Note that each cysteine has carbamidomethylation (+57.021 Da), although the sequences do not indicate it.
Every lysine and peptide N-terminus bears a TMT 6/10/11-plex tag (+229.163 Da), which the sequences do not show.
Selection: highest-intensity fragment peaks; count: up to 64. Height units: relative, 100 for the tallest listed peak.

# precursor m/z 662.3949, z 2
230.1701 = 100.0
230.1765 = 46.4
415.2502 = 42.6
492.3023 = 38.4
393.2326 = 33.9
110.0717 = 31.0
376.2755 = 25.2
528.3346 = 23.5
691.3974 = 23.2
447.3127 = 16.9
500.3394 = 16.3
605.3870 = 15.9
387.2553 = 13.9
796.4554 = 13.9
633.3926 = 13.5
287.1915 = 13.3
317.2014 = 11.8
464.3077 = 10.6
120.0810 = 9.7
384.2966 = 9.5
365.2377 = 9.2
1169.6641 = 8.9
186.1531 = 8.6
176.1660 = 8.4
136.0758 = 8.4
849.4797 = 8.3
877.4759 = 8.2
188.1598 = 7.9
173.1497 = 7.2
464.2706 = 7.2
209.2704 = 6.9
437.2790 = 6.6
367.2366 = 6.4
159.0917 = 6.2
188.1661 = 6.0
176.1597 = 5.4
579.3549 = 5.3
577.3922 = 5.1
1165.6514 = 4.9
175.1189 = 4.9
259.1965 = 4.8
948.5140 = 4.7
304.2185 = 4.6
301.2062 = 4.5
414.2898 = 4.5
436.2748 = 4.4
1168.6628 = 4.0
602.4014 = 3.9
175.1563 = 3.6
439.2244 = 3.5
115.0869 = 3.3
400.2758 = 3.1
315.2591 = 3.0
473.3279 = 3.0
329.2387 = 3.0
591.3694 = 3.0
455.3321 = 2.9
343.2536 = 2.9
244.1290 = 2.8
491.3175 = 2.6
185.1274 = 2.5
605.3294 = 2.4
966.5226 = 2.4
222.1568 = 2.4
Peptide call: GQIYWAK
How sure: 99%
Modifications: only the fixed ones
Elemental formula: C58[13C]8H100N12[15N]2O14
Mass error: -0.0 ppm
Matched intensity: 47%
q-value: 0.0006
Organism: Homo sapiens
Residues the ladder does not order: none
Annotation: 376.2755 -> y1, 447.3127 -> y2, 633.3926 -> y3, 796.4554 -> y4, 287.1915 -> b1, 415.2502 -> b2, 528.3346 -> b3, 691.3974 -> b4, 877.4759 -> b5, 948.5140 -> b6, 259.1965 -> a1, 387.2553 -> a2, 500.3394 -> a3, 849.4797 -> a5, 136.0758 -> imm. Y, 159.0917 -> imm. W, 230.1701 -> intact tag

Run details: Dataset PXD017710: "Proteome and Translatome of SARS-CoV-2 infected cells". The sample was obtained from Homo sapiens. Sample details: run type: fraction series; material: cells; fraction: 7. The digest was prepared with trypsin. Instrument used: Q Exactive HF. Fragmentation used: HCD.